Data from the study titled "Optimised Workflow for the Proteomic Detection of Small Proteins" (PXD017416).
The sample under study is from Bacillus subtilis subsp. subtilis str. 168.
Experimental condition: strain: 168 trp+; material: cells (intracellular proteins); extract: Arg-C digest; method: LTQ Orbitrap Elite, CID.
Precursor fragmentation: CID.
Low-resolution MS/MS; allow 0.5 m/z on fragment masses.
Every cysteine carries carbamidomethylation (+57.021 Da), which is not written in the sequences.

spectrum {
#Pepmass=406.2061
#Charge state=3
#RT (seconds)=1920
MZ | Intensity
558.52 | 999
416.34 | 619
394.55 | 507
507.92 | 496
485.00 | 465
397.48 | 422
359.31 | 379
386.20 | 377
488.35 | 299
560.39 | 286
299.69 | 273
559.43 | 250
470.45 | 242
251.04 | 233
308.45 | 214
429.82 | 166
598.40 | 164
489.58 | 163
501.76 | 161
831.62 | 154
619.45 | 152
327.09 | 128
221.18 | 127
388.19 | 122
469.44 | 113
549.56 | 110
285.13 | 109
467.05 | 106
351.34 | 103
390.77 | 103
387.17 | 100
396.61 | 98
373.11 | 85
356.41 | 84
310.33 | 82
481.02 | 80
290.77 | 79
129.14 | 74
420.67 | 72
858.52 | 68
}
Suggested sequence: TFHPDMEIKV (99%)
Modified residues: none
Molecular formula: C55H85N13O16S
Monoisotopic mass: 1215.5958 Da
Intensity explained: 55%
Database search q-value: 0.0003
Protein match: Large ribosomal subunit protein uL6 (rplF, P46898)
Observed mass: 1215.596 Da
Cleavage: one end was not made by the enzyme
Order taken from the database: P4-D5, I8-V10
Marked peaks:
- 221.18: a2
- 290.77: b5-H2O^2
- 299.69: b5^2
- 310.33: y5^2
- 356.41: b6-H2O^2
- 359.31: y3
- 386.20: b3
- 387.17: b3+i
- 416.34: y7^2
- 420.67: b7-H2O^2
- 429.82: b7^2
- 470.45: y4-H2O
- 485.00: y8^2
- 488.35: y4
- 558.52: y9^2
- 598.40: b5
- 619.45: y5
- 831.62: y7
- 858.52: b7